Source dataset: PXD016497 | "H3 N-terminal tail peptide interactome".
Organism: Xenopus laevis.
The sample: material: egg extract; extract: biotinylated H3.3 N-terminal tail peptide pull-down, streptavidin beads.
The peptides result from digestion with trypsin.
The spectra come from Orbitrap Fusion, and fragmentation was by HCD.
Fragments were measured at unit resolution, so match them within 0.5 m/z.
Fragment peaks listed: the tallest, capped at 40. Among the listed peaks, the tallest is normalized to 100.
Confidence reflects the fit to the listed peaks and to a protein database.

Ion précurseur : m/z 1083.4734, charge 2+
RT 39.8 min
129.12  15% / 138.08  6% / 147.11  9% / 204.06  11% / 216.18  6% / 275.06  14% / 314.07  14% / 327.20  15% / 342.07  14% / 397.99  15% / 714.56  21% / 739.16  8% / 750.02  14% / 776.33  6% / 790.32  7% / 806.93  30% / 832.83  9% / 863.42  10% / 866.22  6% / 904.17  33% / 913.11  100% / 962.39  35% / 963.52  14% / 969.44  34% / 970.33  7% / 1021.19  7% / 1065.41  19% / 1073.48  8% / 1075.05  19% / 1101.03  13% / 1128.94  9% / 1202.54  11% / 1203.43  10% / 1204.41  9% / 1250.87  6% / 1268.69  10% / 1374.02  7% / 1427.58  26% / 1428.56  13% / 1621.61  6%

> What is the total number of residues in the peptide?
The peptide is 21 residues long.

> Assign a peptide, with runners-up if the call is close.
[Acetyl]-ADIPDNAPQHCPGTDSTEAGK, probability 99%

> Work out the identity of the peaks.
y(18)++	913.11
y(10)	962.39
y(19)++	969.44
y(18)-H2O++	904.17
y(16)++	806.93
y(14)	1427.58
y(14)++	714.56
y(11)	1065.41
y(1)-H2O	129.12
b(3)	342.07
y(15)++	750.02
y(3)	275.06
a(3)	314.07
y(10) iso1	963.52
y(14) iso1	1428.56
y(12)	1202.54
y(2)	204.06
y(12) iso1	1203.43
y(1)	147.11
a(10)	1073.48
b(7)	739.16
y(8)-H2O	790.32

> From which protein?
Cytosolic Fe-S cluster assembly factor nubp1-A (nubp1-A, Q3KQF0), residues 2 to 22.

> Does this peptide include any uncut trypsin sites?
Missed sites: 0.

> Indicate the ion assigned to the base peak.
The ion at m/z 913.11 is y(18)++, corresponding to the last 18 residues (PDNAPQHCPGTDSTEAGK), charge 2+.

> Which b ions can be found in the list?
b3 and b7.